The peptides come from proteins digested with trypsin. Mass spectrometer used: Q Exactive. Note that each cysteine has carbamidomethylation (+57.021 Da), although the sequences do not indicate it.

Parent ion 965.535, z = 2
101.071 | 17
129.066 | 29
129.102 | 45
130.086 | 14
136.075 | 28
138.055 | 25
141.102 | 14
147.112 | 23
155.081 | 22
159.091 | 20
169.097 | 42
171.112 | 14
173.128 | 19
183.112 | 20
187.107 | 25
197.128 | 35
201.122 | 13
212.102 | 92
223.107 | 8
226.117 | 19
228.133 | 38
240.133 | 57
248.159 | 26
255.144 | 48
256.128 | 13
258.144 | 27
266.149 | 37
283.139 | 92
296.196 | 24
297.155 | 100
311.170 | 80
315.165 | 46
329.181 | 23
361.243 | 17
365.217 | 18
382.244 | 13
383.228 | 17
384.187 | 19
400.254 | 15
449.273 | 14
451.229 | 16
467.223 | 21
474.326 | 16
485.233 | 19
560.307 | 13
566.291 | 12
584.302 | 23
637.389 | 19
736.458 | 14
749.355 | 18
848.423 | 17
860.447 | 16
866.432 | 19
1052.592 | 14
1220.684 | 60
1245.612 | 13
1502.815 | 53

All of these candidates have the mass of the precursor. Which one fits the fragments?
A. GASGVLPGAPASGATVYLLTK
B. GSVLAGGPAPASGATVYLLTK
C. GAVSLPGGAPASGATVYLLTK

Pick C, GAVSLPGGAPASGATVYLLTK. Number of matched b and y ions: 9 for A, 9 for B and 12 for C.

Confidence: high
Peak assignments:
mz,ion
297.155,b4-H2O
283.139,internal PGGA
212.102,internal PGG
1220.684,y12
240.133,internal APA
1502.815,y16
315.165,b4
129.102,y1-H2O
228.133,b3
129.066,b2
136.075,Y immonium
258.144,internal AVS
248.159,y2
329.181,internal GATV
147.112,y1
485.233,internal PASGAT
637.389,y5
226.117,internal GAP
384.187,internal PASGA
101.071,a2
361.243,y3
474.326,y4
451.229,internal PGGAPA
1052.592,y10
736.458,y6
130.086,y1-NH3
256.128,internal PAS